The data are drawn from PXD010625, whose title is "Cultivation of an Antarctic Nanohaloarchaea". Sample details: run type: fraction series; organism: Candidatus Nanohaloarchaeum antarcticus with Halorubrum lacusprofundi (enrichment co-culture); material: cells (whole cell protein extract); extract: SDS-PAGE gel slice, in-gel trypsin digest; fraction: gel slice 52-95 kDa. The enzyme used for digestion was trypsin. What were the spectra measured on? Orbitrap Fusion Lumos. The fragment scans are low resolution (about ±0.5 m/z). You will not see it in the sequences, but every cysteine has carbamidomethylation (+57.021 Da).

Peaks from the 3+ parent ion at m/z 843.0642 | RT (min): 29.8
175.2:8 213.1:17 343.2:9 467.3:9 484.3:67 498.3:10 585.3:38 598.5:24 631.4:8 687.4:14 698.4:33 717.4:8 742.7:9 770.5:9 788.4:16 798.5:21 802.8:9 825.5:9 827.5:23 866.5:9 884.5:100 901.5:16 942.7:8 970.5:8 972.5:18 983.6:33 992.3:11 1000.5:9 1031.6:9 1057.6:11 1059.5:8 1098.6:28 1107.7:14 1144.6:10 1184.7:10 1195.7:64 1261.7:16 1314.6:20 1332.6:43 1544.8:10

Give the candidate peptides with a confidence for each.
SDASALTKQEDDAPDVGELTPPDR
Probability: 99%
Also possible: none

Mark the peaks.
175.2 → y1
343.2 → b4-H2O
467.3 → y4-NH3
484.3 → y4
585.3 → y5
598.5 → y11++
631.4 → b12++
698.4 → y6
827.5 → y7
866.5 → y8-H2O
884.5 → y8
983.6 → y9
992.3 → y18++
1031.6 → b10
1098.6 → y10
1195.7 → y11
1261.7 → b12
1314.6 → b13-H2O
1332.6 → b13
1544.8 → b15

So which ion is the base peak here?
Peak at m/z 884.5, assigned y8: the last 8 residues (GELTPPDR), charge 1+.

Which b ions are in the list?
b10, b12, b13 and b15.

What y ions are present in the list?
y1, y4, y5, y6, y7, y8, y9, y10, y11 and y18.

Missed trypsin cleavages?
The count is 1, after K8.